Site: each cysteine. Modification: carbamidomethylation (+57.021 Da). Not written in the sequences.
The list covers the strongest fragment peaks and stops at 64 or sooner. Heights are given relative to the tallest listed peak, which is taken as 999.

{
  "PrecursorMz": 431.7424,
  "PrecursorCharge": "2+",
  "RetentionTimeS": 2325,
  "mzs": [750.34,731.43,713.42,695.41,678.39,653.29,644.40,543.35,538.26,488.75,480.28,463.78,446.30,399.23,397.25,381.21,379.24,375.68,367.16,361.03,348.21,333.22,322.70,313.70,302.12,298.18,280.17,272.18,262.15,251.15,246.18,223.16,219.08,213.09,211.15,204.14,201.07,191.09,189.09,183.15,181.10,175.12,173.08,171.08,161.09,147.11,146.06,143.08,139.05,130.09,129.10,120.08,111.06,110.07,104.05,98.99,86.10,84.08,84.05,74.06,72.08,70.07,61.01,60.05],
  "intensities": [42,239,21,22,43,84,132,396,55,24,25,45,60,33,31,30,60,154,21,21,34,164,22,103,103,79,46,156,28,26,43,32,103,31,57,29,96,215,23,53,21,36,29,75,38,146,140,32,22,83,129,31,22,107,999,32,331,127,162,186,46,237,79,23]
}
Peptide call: MSTPLSVK
How sure: confident, 99%
Molecular formula: C37H67N9O12S; Cleavages seen: 7 of 7; From protein: Receptor-interacting serine/threonine-protein kinase 1 (RIPK1, Q13546); Protein positions: 108-115; Taxon: Homo sapiens; Peptide ends: one end was not made by the enzyme; Order not fixed by the main ion series: none
Assigned peaks:
- 147.11: y1+
- 246.18: y2+
- 333.22: y3+
- 446.30: y4+
- 543.35: y5+
- 272.18: y5++
- 644.40: y6+
- 322.70: y6++
- 731.43: y7+
- 219.08: b2+
- 129.10: y1-H2O+
- 130.09: y1-NH3+
- 313.70: y6-H2O++
- 713.42: y7-H2O+
- 201.07: b2-H2O+
- 302.12: b3-H2O+
- 191.09: a2+
- 161.09: ST-CO internal
- 171.08: ST-H2O internal
- 183.15: PL-CO internal
- 189.09: ST internal
- 211.15: PL internal
- 280.17: PLS-H2O internal
- 298.18: PLS internal
- 397.25: PLSV internal
- 399.23: STPL internal
- 60.05: imm S
- 70.07: imm P
- 72.08: imm V
- 74.06: imm T
- 84.08: imm K-NH3
- 86.10: imm L/I
- 104.05: imm M

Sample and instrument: Origin (species): Homo sapiens. Experimental condition: strain: HEK293T; material: cells; genotype: overexpression of Flag-tagged human RIPK1; treatment: anti-Flag pull-down of Flag-RIPK1; extract: anti-Flag immunoprecipitate, in-gel tryptic digest. Digested with trypsin. The spectra come from Orbitrap Fusion, and fragmentation was by HCD.